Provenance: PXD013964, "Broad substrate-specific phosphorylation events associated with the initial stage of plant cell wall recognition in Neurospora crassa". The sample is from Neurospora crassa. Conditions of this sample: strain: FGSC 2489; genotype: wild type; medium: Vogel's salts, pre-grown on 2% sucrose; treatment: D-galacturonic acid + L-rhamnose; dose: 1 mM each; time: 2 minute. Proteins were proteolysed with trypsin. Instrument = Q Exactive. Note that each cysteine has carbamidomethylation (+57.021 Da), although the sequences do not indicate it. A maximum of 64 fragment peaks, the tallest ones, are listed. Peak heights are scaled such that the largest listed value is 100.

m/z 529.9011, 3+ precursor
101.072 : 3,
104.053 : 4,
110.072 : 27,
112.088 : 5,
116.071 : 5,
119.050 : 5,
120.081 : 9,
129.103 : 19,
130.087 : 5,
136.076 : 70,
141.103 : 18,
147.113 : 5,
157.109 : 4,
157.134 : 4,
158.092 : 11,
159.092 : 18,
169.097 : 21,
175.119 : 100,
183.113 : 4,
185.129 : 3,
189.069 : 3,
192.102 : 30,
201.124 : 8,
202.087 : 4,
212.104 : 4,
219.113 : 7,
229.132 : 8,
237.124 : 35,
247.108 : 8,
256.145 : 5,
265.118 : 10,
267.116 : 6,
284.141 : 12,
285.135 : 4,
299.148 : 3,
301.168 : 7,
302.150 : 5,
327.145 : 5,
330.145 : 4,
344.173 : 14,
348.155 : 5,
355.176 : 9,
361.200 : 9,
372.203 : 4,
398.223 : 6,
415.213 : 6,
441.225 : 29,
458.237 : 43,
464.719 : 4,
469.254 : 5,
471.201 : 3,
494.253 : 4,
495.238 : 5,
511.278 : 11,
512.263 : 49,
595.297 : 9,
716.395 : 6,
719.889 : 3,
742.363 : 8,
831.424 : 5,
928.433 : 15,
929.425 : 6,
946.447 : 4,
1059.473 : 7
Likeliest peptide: YTTYMGEFHPADR
Confidence: 0.99
Monoisotopic mass: 1586.6824 Da
Explained intensity: 55%
Backbone bonds with an ion: 7 of 12
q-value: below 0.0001
Protein: Small ribosomal subunit protein mS35 (rsm24, Q1K5Z0)
Observed mass: 1586.681 Da
Order not shown by the fragments: Y1-T2, T3-Y4, G6-E7, P10-D12
Explained peaks:
imm M: 104.053
imm H: 110.072
imm R-NH3: 112.088
imm F: 120.081
imm Y: 136.076
int PA-CO: 141.103
y_1-H2O: 157.109
y_1-NH3: 158.092
int PA: 169.097
y_1: 175.119
int MG: 189.069
a_2: 237.124
b_2-H2O: 247.108
b_2: 265.118
int FH: 285.135
b_3-H2O: 348.155
y_4: 458.237
y_8²⁺: 464.719
int GEFH: 471.201
y_5: 595.297
y_6: 742.363
y_8: 928.433
y_9: 1059.473